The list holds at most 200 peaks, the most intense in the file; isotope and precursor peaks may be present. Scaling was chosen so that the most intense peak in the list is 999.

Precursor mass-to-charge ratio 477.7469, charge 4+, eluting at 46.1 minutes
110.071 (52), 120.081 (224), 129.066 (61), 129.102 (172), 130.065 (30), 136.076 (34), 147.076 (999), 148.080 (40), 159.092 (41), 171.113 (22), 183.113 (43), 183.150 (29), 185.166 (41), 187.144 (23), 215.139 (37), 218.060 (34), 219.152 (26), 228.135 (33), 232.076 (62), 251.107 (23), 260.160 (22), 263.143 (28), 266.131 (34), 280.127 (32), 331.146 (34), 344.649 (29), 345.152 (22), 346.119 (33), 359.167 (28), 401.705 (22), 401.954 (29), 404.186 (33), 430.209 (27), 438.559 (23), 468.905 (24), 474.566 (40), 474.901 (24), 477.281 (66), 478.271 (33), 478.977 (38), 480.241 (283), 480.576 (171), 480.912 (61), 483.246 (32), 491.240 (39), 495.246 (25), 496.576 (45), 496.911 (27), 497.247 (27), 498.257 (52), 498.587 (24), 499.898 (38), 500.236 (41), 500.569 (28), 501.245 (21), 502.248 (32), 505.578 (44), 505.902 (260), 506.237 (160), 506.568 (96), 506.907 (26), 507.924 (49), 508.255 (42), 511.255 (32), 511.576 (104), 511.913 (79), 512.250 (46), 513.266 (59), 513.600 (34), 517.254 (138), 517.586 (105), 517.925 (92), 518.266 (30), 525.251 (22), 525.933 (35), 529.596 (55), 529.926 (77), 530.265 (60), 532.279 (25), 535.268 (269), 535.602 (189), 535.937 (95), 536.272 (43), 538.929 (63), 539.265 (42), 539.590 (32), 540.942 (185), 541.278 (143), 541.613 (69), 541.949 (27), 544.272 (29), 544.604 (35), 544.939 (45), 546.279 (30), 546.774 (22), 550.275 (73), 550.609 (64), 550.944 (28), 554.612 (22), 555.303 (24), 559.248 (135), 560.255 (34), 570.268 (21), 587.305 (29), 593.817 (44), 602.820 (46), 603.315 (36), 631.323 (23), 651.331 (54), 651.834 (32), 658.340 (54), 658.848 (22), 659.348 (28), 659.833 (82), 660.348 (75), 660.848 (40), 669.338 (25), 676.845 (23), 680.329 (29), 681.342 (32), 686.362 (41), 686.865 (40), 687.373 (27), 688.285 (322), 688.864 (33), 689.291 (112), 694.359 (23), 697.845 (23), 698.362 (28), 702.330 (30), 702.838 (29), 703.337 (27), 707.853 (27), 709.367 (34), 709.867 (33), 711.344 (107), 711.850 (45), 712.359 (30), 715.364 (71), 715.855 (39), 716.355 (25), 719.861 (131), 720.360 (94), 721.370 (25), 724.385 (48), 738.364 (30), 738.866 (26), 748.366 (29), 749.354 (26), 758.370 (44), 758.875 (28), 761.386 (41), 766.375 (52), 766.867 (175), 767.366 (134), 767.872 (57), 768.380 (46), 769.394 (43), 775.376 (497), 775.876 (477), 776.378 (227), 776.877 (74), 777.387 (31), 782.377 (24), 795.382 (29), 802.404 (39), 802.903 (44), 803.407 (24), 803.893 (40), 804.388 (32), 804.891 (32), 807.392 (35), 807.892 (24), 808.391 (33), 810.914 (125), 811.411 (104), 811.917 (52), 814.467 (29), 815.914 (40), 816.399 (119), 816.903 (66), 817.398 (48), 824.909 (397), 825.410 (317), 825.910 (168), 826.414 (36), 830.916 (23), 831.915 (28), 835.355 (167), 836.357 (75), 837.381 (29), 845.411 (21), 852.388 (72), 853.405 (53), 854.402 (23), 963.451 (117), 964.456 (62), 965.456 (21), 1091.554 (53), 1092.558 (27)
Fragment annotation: y2+ at 147.076; y3+ at 260.160; b3+ at 359.167; b4+ at 430.209; b5+ at 559.248; b5++ at 280.127; b6+ at 688.285; b6++ at 344.649; b7+ at 835.355; b8+ at 963.451; b9+ at 1091.554; b9++ at 546.279; b10++ at 602.820; b11++ at 659.833; b12++ at 711.344; b12+++ at 474.566; b13++ at 775.376; b13+++ at 517.254; b14++ at 824.909; b14+++ at 550.275; y2-H2O+ at 129.066; b10-H2O++ at 593.817; b11-NH3++ at 651.331; b13-H2O++ at 766.375; b13-NH3++ at 766.867; b14-H2O++ at 815.914; b14-NH3++ at 816.399; int. IG at 171.113; int. NC at 218.060; int. LN at 228.135; int. CQ at 232.076; int. LNC at 331.146; int. NCQ at 346.119; F immonium at 120.081; y2+ M+1 at 148.080; b6++ M+1 at 345.152; b12+++ M+1 at 474.901; b13+++ M+1 at 517.586; b13+++ M+2 at 517.925; b14+++ M+1 at 550.609; b14+++ M+2 at 550.944; b5+ M+1 at 560.255; b11-NH3++ M+1 at 651.834; b6+ M+1 at 689.291; b12++ M+1 at 711.850; b13-NH3++ M+1 at 767.366; b13-NH3++ M+2 at 767.872; b13-NH3++ M+3 at 768.380; b13++ M+1 at 775.876; b13++ M+2 at 776.378; b13++ M+3 at 776.877; b14-NH3++ M+1 at 816.903; b14-NH3++ M+2 at 817.398; b14++ M+1 at 825.410; b14++ M+2 at 825.910; b14++ M+3 at 826.414; b7+ M+1 at 836.357; b8+ M+1 at 964.456; b8+ M+2 at 965.456; b9+ M+1 at 1092.558
Sequence: SDRAEEFKKLNCQVIGA
Assignment confidence: 99%
Other candidates: none in contention
Mods: none
Formula: C81H134N24O27S
Matched intensity: 49%
Bonds covered: 13 of 16
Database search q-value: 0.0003
Species: Homo sapiens
Observed mass: 1906.958 Da

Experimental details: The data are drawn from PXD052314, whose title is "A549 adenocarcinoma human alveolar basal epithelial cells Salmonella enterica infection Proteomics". The study's record names Escherichia coli and Homo sapiens. The peptides under study were measured in the absence of a protease digestion step. Fragment spectra were generated by HCD and measured on Orbitrap Exploris 480.